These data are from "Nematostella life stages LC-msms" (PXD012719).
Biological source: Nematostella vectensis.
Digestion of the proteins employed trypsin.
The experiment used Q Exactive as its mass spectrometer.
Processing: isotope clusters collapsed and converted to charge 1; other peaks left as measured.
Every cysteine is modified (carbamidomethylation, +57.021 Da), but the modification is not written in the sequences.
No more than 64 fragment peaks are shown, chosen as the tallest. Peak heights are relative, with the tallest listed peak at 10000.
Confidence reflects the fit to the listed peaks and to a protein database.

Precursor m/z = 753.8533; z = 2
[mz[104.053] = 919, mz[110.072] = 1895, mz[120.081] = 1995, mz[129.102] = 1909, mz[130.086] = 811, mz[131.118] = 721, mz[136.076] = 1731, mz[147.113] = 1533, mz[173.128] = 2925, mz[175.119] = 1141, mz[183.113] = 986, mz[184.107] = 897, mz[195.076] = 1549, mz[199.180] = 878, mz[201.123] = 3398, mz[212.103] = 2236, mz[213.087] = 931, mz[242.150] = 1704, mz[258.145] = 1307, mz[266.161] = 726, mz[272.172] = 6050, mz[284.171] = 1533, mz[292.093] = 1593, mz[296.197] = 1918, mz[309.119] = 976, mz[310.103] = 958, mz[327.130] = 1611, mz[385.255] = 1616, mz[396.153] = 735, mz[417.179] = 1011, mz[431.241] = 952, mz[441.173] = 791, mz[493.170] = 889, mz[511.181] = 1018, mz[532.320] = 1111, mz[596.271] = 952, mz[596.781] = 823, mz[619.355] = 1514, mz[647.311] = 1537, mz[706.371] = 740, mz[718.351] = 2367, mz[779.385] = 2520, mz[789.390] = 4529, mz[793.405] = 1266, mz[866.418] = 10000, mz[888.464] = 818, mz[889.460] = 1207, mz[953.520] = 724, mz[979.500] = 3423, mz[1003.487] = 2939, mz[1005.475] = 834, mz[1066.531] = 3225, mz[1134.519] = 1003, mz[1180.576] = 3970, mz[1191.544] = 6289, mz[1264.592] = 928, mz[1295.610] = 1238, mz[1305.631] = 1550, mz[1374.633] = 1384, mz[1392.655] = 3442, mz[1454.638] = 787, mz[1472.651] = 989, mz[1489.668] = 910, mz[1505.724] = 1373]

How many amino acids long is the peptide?
It contains 13 residues.

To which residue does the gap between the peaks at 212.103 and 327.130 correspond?
A residue mass of 115.027, that of aspartate (D), matches the observed gap of 115.027.

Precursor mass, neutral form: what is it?
Evaluating 2 × (m/z − 1.00728) gives 1505.692 Da.

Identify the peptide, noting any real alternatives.
NPDNSISCSFLPR
Confidence in the match: 0.99

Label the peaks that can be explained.
120.081 = imm. F | 173.128 = int. SI-CO | 175.119 = y1 | 183.113 = int. SI-H2O | 184.107 = a2 | 195.076 = b2-NH3 | 201.123 = int. SI | 212.103 = b2 | 213.087 = int. PD | 272.172 = y2 | 309.119 = b3-H2O | 310.103 = b3-NH3 | 327.130 = b3 | 385.255 = y3 | 441.173 = b4 | 511.181 = b5-NH3 | 532.320 = y4 | 619.355 = y5 | 779.385 = y6 | 866.418 = y7 | 979.500 = y8 | 1066.531 = y9 | 1180.576 = y10 | 1295.610 = y11 | 1374.633 = y12-H2O | 1392.655 = y12